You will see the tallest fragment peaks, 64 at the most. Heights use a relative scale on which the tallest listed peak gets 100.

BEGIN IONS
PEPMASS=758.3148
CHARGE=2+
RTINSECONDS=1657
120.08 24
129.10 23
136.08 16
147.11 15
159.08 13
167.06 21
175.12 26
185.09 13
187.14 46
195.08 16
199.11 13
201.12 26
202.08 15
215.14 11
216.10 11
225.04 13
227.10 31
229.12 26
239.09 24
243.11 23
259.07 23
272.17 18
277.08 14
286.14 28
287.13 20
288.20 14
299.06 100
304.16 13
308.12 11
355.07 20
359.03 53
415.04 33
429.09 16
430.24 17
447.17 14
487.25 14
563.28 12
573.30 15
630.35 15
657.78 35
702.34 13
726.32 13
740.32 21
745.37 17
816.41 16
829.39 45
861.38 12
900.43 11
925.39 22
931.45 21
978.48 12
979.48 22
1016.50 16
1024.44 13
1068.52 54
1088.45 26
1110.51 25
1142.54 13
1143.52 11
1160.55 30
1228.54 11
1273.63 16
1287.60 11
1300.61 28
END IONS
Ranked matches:
* SNPEYSGM[Oxidation]LDC[Carbamidomethyl]AR (fairly confident)
PTMs: oxidation on M8 and carbamidomethylation on C11; Elemental formula: C60H94N18O24S2; Calculated mass: 1514.6130 Da; Precursor mass error: +1.4 ppm; Explained intensity: 11%; Bond coverage: 4 of 12; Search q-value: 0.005; Observed mass: 1514.615 Da
Ion assignments: 175.12 (y1) | 925.39 (y8) | 1088.45 (y9) | 657.78 (y11²⁺) | 202.08 (b2) | 726.32 (prec-CH4SO²⁺) | 136.08 (imm(Y))

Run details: The digesting enzyme was trypsin. Note that fragmentation was by HCD.